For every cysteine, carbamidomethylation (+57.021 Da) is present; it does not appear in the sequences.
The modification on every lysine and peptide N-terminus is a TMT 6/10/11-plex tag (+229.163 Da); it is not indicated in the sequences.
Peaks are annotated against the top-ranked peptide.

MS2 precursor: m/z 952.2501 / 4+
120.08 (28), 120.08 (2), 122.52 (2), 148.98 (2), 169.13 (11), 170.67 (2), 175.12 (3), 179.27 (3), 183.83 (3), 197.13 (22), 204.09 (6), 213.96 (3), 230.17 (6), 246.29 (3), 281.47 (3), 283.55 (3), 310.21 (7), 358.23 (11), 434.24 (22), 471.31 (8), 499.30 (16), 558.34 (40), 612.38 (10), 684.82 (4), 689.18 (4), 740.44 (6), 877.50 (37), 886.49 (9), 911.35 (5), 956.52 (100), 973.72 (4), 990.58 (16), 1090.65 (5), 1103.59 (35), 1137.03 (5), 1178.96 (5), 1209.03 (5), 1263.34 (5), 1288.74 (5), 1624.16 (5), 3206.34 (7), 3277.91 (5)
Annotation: 175.12 (y1+ +R) | 499.30 (y5+) | 612.38 (y6+ +L) | 740.44 (y7+ +Q) | 877.50 (y8+ +H) | 990.58 (y9+ +I) | 1288.74 (y12+ +AQV) | 358.23 (b1+ +Q) | 471.31 (b2+ +L) | 558.34 (b3+ +S) | 956.52 (b7+) | 1103.59 (b8+ +F) | 169.13 (internal-PV-CO) | 197.13 (internal-PV) | 310.21 (internal-PVL) | 120.08 (imm F) | 230.17 (tag ion)
Top hit: QLSPTEAFPVLVGDM[+15.9949]DNSGSLNAQVIHQLGPGLR
Estimated confidence: 0.90
Alternative assignments: none found
Modifications: oxidation on M15 | Cleavages seen: 12 of 33 | From protein: Mitochondrial import receptor subunit TOM40 homolog (TOMM40, O96008) | Protein positions: 140-173 | Taxon: Homo sapiens | Order taken from the database: P4-A7, P9-N22, A23-V25, G30-L33

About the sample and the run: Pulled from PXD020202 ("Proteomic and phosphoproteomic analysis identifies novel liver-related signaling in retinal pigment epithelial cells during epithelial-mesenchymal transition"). organism=Homo sapiens. The sample: strain: hiPSC-derived retinal pigment epithelium (from IMR-90 fibroblast iPSCs); material: cells. Proteins were subjected to digestion with trypsin. Recorded on Q Exactive. Multiply charged fragments may be listed at their singly charged m/z, since the data were charge-deconvoluted.